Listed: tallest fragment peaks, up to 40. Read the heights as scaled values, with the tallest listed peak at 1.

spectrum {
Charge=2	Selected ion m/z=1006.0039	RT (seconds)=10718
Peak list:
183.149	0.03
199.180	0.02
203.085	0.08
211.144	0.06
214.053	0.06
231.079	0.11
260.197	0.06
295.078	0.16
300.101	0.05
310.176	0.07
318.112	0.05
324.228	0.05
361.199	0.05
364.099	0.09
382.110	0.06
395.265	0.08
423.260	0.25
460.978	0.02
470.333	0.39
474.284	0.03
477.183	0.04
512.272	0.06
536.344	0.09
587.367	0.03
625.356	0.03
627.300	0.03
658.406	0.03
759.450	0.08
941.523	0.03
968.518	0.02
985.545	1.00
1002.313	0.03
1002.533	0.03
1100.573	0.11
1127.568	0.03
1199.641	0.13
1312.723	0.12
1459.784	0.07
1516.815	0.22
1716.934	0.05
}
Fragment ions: 231.079 b2-CH4SO, 295.078 b2, 318.112 b3-CH4SO, 361.199 y2, 364.099 b3-H2O, 382.110 b3, 474.284 y3, 477.183 b4-H2O, 512.272 internal-PETAL, 587.367 y4, 625.356 internal-PETALI, 658.406 y5, 759.450 y6, 968.518 y8-NH3, 985.545 y8, 1100.573 y9, 1199.641 y10, 1312.723 y11, 1459.784 y12, 1516.815 y13, 1716.934 y15
Leading candidate: M[+15.9949]M[+15.9949]SIGFLVDPETALIWR
Est. probability: 99%
Chemical formula: C91H143N21O26S2 | Monoisotopic mass: 2009.9955 Da | Mass error: -1.1 ppm | Bond coverage: 13 of 16 | Organism: Chlorobaculum tepidum | Precursor neutral mass: 2009.993 Da | Stretches of unproven order: P10-E11, W16-R17

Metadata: The biological material was derived from Chlorobaculum tepidum TLS. Sample details: material: whole cell lysate; time: 40 hours post incubation. Digestion: trypsin. Tandem mass spectra were obtained by HCD.